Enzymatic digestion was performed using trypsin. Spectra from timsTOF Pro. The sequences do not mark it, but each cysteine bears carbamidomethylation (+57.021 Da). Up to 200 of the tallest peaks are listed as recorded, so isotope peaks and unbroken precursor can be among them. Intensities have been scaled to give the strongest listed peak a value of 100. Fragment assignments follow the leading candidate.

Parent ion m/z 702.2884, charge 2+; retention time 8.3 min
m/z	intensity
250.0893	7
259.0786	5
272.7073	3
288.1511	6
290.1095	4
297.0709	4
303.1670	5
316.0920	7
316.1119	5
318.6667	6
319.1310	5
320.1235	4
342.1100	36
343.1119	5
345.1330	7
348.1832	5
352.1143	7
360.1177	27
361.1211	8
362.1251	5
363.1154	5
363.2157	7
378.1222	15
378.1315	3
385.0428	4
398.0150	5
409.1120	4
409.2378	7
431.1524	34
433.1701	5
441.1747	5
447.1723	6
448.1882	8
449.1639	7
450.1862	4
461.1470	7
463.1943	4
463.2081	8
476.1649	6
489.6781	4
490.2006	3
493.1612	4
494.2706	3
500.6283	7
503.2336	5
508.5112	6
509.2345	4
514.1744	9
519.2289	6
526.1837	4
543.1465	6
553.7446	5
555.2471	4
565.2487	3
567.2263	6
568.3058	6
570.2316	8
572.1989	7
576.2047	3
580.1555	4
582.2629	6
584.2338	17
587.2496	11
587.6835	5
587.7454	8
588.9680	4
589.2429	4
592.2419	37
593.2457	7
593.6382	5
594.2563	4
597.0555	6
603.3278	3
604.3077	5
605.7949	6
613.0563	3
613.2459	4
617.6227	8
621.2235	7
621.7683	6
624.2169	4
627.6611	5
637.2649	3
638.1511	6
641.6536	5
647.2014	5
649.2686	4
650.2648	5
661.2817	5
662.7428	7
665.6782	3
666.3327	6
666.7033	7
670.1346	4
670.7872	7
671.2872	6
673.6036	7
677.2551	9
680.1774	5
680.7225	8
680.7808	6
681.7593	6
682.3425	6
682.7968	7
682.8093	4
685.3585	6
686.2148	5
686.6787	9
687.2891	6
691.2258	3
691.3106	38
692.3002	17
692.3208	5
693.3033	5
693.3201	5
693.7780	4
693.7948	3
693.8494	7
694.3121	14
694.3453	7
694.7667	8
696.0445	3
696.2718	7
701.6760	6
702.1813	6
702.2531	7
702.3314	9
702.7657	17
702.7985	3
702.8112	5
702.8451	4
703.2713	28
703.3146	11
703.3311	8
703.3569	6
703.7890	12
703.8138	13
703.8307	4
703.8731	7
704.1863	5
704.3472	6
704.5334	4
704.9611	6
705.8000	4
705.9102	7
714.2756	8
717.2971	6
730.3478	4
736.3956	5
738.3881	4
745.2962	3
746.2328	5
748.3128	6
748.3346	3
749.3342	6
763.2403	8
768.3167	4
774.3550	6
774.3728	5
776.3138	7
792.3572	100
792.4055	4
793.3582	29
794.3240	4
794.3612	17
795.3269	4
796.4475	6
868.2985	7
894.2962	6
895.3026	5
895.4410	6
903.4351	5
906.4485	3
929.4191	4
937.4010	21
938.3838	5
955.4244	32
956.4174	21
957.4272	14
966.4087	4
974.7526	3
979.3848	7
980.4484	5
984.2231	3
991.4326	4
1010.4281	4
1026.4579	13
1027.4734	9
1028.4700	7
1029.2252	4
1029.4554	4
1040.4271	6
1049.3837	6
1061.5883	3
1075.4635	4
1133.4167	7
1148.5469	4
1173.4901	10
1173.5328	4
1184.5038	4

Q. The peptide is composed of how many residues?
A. The peptide is 11 residues long.

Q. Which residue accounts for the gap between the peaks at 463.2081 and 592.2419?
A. The interval measures 129.0338 and matches glutamate (E), residue mass 129.0426.

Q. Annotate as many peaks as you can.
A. 463.2081 -> y3 | 592.2419 -> y4 | 691.3106 -> y5 | 792.3572 -> y6 | 955.4244 -> y7 | 1026.4579 -> y8 | 1173.4901 -> y9 | 587.2496 -> y9++ | 378.1315 -> b3 | 449.1639 -> b4 | 774.3550 -> y6-H2O | 937.4010 -> y7-H2O | 938.3838 -> y7-NH3 | 555.2471 -> y9-CH4SO++ | 360.1177 -> b3-H2O | 431.1524 -> b4-H2O | 794.3240 -> b7-H2O | 693.7780 -> parent-NH3++ | 320.1235 -> int TM(ox)A | 361.1211 -> b3-H2O isotope | 593.2457 -> y4 isotope | 793.3582 -> y6 isotope | 794.3612 -> y6 2nd isotope

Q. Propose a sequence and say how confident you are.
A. ETM(ox)AYTVECQR - firm

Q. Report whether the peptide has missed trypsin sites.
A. No.

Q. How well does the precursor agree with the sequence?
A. Theoretical m/z 702.3001; mass error -16.7 ppm.

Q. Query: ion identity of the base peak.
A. m/z: 792.3572 | Ion: y6 | Description: the last 6 residues (TVECQR), charge 1+